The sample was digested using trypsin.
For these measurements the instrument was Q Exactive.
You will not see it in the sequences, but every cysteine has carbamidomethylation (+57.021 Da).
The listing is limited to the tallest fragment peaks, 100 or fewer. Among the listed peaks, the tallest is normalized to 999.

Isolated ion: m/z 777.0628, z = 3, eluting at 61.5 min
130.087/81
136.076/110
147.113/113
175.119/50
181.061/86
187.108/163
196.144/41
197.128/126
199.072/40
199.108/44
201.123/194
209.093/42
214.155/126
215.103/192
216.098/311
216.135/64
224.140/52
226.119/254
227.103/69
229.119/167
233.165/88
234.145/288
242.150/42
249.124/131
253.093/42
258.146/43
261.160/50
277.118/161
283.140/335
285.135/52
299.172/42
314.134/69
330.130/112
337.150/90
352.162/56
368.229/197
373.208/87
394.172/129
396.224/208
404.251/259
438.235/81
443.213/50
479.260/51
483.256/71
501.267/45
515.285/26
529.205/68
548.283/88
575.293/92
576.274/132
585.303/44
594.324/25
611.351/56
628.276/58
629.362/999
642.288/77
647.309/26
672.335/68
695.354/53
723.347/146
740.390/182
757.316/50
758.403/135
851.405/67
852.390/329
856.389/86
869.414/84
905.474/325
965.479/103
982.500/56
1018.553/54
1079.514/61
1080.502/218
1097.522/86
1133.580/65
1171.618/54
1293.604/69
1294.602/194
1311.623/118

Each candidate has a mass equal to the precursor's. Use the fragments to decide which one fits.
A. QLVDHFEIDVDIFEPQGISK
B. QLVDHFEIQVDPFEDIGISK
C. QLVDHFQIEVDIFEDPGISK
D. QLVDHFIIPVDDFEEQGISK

Best fit: A

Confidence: firm
Fragment ions: 130.087 = y1-NH3, 147.113 = y1, 187.108 = internal VD-CO, 199.108 = internal EP-CO, 201.123 = internal IS, 209.093 = internal EP-H2O, 214.155 = a2, 215.103 = internal VD, 216.135 = y2-H2O, 224.140 = b2-H2O, 226.119 = internal PQ, 227.103 = internal EP, 229.119 = internal ID, 233.165 = internal IF-CO, 234.145 = y2, 242.150 = b2, 249.124 = internal FE-CO, 253.093 = internal DH, 258.146 = y5-NH3++, 261.160 = internal IF, 277.118 = internal FE, 283.140 = internal PQG, 285.135 = internal HF, 299.172 = internal QGI, 330.130 = internal DVD, 352.162 = internal VDH, 396.224 = internal PQGI, 404.251 = y4, 438.235 = b4-H2O, 443.213 = internal IDVD, 483.256 = internal PQGIS, 501.267 = y9-NH3++, 515.285 = y5-NH3, 529.205 = internal DHFE, 575.293 = b5-H2O, 576.274 = b5-NH3, 611.351 = y6-H2O, 629.362 = y6, 647.309 = b11-H2O++, 723.347 = b6-NH3, 740.390 = y7-H2O, 758.403 = y7, 851.405 = b7-H2O, 852.390 = b7-NH3, 869.414 = b7, 905.474 = y8, 965.479 = b8-NH3, 982.500 = b8, 1018.553 = y9, 1079.514 = b9-H2O, 1080.502 = b9-NH3, 1097.522 = b9, 1133.580 = y10, 1293.604 = b11-H2O, 1294.602 = b11-NH3, 1311.623 = b11